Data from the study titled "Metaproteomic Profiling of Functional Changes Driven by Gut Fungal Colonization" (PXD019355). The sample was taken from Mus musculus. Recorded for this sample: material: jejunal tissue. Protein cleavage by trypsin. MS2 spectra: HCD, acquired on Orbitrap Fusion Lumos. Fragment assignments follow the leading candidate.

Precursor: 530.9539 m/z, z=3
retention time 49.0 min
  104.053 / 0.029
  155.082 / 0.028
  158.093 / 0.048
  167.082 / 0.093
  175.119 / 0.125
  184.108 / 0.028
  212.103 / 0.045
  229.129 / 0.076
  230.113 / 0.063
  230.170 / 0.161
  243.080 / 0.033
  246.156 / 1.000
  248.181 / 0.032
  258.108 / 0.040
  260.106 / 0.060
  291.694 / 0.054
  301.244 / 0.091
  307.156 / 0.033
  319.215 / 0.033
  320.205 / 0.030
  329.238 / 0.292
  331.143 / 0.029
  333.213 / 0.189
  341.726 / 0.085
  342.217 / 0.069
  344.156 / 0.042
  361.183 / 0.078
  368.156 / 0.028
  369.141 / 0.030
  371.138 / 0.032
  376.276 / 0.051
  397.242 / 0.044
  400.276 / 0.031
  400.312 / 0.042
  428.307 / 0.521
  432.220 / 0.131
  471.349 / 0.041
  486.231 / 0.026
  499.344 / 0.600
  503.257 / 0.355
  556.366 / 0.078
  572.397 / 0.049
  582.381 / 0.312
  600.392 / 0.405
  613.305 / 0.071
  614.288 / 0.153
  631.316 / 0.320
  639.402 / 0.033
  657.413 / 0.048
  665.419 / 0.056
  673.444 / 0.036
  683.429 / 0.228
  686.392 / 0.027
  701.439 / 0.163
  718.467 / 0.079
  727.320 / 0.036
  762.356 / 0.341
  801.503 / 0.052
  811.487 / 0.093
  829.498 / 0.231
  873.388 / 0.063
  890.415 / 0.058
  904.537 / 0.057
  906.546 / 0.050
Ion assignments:
mz,ion
104.053,immonium M
158.093,y(1)-NH3+
175.119,y(1)+
212.103,int(TQ-H2O)
229.129,y(2)-NH3+
230.113,int(TQ)
230.170,cleaved tag
246.156,y(2)+
258.108,int(AAD)
260.106,int(QM)
301.244,a(1)+
307.156,y(6)-H2O++
329.238,b(1)+
331.143,int(MQA)
344.156,y(3)-NH3+
361.183,y(3)+
400.312,a(2)+
428.307,b(2)+
432.220,y(4)+
471.349,a(3)+
486.231,y(5)-NH3+
499.344,b(3)+
503.257,y(5)+
572.397,a(4)+
582.381,b(4)-H2O+
600.392,b(4)+
613.305,y(6)-H2O+
614.288,y(6)-NH3+
631.316,y(6)+
673.444,a(5)+
683.429,b(5)-H2O+
701.439,b(5)+
762.356,y(7)+
801.503,a(6)+
811.487,b(6)-H2O+
829.498,b(6)+
873.388,y(8)-NH3+
890.415,y(8)+
Putative peptide: (tmt)-VVATTQMQAADAR - confident
Modified residues: a TMT 6/10/11-plex tag on the N-terminus; Precursor mass error: +0.0 ppm; Share of listed intensity explained: 83%; Bond coverage: 12 of 12; Protein's organism: Mus musculus